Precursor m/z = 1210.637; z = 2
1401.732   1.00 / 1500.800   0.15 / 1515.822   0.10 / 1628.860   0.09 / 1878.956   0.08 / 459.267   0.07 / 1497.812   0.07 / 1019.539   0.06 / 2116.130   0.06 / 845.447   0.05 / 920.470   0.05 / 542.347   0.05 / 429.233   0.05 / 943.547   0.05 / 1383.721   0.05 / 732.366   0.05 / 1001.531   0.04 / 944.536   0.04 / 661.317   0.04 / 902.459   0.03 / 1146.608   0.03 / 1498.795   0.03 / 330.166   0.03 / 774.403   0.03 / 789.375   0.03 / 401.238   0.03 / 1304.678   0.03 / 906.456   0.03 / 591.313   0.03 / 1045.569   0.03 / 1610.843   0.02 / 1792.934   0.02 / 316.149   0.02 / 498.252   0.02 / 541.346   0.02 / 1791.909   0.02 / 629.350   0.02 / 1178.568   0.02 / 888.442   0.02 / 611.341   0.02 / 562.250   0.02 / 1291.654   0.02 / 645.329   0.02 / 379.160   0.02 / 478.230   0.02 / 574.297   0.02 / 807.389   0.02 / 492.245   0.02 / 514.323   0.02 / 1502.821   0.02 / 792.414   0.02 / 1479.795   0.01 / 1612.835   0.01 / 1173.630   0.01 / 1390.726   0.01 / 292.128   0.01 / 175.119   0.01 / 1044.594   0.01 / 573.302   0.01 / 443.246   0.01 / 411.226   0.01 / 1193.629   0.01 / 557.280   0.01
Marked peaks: y1 +R = 175.119, y4 +NGI = 459.267, y5 +D = 574.297, y6 +A = 645.329, y7 +S = 732.366, y8 +L = 845.447, y10 +TV = 1045.569, y11 +T = 1146.608, y13 +GT = 1304.678, y14 +P = 1401.732, y15 +V = 1500.800, y16 +Q = 1628.860, y17 +Y = 1791.909, y18 +S = 1878.956, b3 +LTD = 330.166, b4 +V = 429.233, b6 +LS = 629.350, b7 +Y = 792.414, b8 +Q = 920.470, b9 +V = 1019.539, y14-H2O = 1383.721, y16-H2O = 1610.843, b4-H2O = 411.226, b6-H2O = 611.341, b7-H2O = 774.403, b8-H2O = 902.459, b9-H2O = 1001.531, a4 = 401.238, internal-YQ = 292.128, internal-TDV = 316.149, internal-SYQ = 379.160, internal-SYQV = 478.230, internal-LSYQ = 492.245
Sequence: LTDVLSYQVPGTTTVLSADNGIR 99%
PTMs: none; Bonds covered: 16 of 22; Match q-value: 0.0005; Observed mass: 2419.259 Da; Order not fixed by the main ion series: L1-D3, G11-T12, T14-V15, N20-I22

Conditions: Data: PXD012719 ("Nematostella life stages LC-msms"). Sample: Nematostella vectensis. Protease used: trypsin. The instrument was Q Exactive. These are deconvoluted peaks, so an ion of higher charge, the precursor included, can appear at its 1+ m/z.